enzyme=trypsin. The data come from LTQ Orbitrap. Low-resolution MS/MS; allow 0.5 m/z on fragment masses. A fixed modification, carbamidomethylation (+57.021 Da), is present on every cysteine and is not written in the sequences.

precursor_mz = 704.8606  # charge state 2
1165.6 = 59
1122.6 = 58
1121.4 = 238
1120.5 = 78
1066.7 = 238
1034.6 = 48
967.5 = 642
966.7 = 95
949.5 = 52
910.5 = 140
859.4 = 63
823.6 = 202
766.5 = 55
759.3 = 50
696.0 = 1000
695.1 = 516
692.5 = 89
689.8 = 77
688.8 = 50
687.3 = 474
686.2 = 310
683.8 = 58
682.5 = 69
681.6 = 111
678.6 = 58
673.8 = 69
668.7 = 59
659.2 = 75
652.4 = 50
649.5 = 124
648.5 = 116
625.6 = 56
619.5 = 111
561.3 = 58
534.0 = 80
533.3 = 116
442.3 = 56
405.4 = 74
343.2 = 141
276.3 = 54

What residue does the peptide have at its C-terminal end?
The residue is arginine (R).

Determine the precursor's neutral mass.
A neutral mass of 1407.707 Da follows from (m/z − 1.00728) × 2.

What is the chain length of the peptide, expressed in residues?
Residue count: 13.

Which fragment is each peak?
ion	m/z
y5	652.4
y6	766.5
y7	823.6
y8	910.5
y9	967.5
y10	1066.7
y10^2	534.0
y11	1165.6
b3	343.2
b4	442.3
y9-H2O	949.5
prec-H2O^2	696.0

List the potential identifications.
1) QDVVGSGNLQETR[Label:13C(6)] (confidence 99%)

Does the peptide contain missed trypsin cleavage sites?
No missed cleavages.

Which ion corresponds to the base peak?
The signal at m/z 696.0 corresponds to prec-H2O^2, namely the whole peptide after loss of water.